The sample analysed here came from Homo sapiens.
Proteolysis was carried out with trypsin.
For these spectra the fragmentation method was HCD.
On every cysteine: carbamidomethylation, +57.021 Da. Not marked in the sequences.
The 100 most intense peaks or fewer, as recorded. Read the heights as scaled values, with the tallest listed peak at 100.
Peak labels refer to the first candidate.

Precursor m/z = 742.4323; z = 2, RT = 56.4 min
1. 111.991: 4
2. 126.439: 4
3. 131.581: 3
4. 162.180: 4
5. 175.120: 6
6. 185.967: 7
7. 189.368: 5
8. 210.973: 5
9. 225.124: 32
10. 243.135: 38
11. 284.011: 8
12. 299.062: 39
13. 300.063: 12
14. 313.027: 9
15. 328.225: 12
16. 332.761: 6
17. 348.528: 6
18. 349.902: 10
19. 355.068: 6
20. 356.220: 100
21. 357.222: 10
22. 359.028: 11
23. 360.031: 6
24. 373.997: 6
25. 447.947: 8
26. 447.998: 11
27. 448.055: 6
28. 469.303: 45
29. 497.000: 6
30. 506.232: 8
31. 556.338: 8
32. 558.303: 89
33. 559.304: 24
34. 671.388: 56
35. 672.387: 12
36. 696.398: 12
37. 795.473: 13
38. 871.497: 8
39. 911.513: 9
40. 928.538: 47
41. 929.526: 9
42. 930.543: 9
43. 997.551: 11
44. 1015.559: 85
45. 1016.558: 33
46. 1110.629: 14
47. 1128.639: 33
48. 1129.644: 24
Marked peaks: 175.120 -> y1, 558.303 -> y5, 671.388 -> y6, 871.497 -> y8, 928.538 -> y9, 1015.559 -> y10, 1128.639 -> y11, 243.135 -> b2, 356.220 -> b3, 469.303 -> b4, 556.338 -> b5, 997.551 -> y10-H2O, 225.124 -> b2-H2O, 696.398 -> b7-H2O, 795.473 -> b8-H2O, 328.225 -> a3, 357.222 -> b3 iso1, 559.304 -> y5 iso1, 672.387 -> y6 iso1, 1016.558 -> y10 iso1, 1129.644 -> y11 iso1
Ranked matches:
1. (ac)-SIILSGTVLPSAQR (confidence 70%)
2. (ac)-SILLSGTVLPSAQR (confidence 30%)
I/L variants: identical fragment masses.